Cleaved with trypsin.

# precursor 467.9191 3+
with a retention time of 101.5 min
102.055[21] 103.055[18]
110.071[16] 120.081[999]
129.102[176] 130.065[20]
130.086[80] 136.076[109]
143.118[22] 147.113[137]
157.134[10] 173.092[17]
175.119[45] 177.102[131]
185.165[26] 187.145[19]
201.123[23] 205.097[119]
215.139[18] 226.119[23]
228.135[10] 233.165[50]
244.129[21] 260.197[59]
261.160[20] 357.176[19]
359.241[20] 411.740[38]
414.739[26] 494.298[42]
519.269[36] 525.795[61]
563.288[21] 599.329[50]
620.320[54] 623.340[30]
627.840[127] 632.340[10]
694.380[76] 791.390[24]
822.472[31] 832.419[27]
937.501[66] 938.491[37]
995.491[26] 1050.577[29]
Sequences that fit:
  FGFLDKAEAYLK, probability 99%
Chemical formula: C68H100N14O18; Theoretical neutral mass: 1400.7340 Da; Mass error: +1.0 ppm; Share of listed intensity explained: 81%; Bond coverage: 10 of 11; Observed mass: 1400.735 Da
Assigned peaks: {"102.055": "imm. E", "120.081": "imm. F", "129.102": "y1-H2O", "130.086": "y1-NH3", "136.076": "imm. Y", "147.113": "y1", "177.102": "a2", "205.097": "b2", "233.165": "int. FL-CO", "244.129": "int. DK", "260.197": "y2", "261.160": "int. FL", "411.740": "y7++", "494.298": "y4", "525.795": "y9++", "599.329": "y10++", "623.340": "y5", "627.840": "y11++", "694.380": "y6", "822.472": "y7", "937.501": "y8", "1050.577": "y9"}